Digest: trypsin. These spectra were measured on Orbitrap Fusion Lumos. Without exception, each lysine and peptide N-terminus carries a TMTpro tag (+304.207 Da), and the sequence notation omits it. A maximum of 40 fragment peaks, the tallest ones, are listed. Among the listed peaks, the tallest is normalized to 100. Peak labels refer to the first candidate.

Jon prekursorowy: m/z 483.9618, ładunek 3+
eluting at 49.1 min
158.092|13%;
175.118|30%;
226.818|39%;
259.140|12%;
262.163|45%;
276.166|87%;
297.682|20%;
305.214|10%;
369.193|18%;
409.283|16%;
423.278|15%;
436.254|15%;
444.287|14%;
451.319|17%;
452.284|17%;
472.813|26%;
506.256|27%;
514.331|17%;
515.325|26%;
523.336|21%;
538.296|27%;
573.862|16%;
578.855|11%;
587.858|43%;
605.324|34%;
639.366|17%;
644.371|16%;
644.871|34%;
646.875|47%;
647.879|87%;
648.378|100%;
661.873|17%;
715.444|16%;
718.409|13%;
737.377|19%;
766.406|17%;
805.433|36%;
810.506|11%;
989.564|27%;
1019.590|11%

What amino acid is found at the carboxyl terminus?
R, arginine.

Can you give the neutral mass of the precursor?
M = (m/z − 1.00728) × 3 = 1448.864 Da.

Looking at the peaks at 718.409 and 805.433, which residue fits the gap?
The two peaks differ by 87.024; this matches serine (S), residue mass 87.032.

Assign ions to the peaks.
175.118 y1 +R | 276.166 y2 +T | 506.256 y4 +TE | 605.324 y5 +V | 718.409 y6 +I | 805.433 y7 +S | 989.564 y9 +AI | 423.278 b5 2+ | 472.813 b6 2+ +V | 523.336 b7 2+ +T | 587.858 b8 2+ +E | 158.092 y1-NH3 | 259.140 y2-NH3 | 515.325 b2-NH3 | 715.444 b4-NH3 | 514.331 b7-H2O 2+ | 578.855 b8-H2O 2+ | 305.214 intact tag

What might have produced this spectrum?
RAISIVTETR
Assignment confidence: near certain

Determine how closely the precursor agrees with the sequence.
Calc. m/z 483.9618, error 0.0 ppm.

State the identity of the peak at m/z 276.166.
The ion y2 gives the peak at m/z 276.166; it corresponds to the last 2 residues (TR), charge 1+.

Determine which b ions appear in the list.
b5, b6, b7 and b8.

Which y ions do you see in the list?
y1, y2, y4, y5, y6, y7 and y9.